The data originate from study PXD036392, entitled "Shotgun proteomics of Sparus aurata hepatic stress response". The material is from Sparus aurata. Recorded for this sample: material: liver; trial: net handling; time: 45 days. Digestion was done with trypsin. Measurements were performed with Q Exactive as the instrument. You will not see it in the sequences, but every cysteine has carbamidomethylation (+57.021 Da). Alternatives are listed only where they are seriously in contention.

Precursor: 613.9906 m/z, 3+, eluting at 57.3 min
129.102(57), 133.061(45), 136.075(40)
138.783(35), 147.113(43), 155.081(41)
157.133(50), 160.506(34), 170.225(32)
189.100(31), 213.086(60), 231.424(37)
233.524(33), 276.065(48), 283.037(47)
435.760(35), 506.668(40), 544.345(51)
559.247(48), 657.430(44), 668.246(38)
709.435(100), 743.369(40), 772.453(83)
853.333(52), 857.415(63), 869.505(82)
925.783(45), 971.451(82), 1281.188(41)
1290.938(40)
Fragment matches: 129.10 is y1-H2O+; 147.11 is y1+; 157.13 is a2+; 544.35 is y5+; 657.43 is y6+; 743.37 is b7+; 772.45 is y7+; 857.42 is b8+; 869.51 is y8+; 971.45 is b9+
Suggested sequence: AISREDANNPDILANVK, probable
Mods: none
Calculated mass: 1838.9486 Da
Intensity explained: 39%
Bonds covered: 7 of 16
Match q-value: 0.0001